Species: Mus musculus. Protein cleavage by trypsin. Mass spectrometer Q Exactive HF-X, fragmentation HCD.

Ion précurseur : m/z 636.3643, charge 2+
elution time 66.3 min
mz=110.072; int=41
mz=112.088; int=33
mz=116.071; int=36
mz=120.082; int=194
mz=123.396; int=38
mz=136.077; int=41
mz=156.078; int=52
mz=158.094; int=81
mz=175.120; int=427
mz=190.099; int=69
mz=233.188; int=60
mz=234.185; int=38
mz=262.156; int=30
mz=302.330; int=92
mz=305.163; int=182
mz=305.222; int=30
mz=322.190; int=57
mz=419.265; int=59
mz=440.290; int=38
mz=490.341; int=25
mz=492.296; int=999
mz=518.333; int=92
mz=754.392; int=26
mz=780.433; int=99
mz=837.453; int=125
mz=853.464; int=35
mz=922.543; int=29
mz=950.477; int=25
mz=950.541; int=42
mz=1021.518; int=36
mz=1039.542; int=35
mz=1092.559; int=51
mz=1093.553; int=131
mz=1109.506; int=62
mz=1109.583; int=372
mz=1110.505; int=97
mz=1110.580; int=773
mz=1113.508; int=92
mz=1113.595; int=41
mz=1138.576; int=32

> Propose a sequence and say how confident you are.
[TMTpro]-NVFDGIFR, near certain

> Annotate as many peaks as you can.
175.120 (y1); 322.190 (y2); 492.296 (y4); 754.392 (y6); 853.464 (y7); 419.265 (b1); 518.333 (b2); 780.433 (b4); 837.453 (b5); 950.541 (b6); 158.094 (y1-17); 305.163 (y2-17); 490.341 (a2); 922.543 (a6); 112.088 (imm. R-17); 120.082 (imm. F)

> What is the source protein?
Plasma membrane calcium-transporting ATPase 2 (Atp2b2, Q9R0K7), residues 976 to 983.

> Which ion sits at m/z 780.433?
The signal at m/z 780.433 corresponds to b4, namely the first 4 residues (NVFD), charge 1+.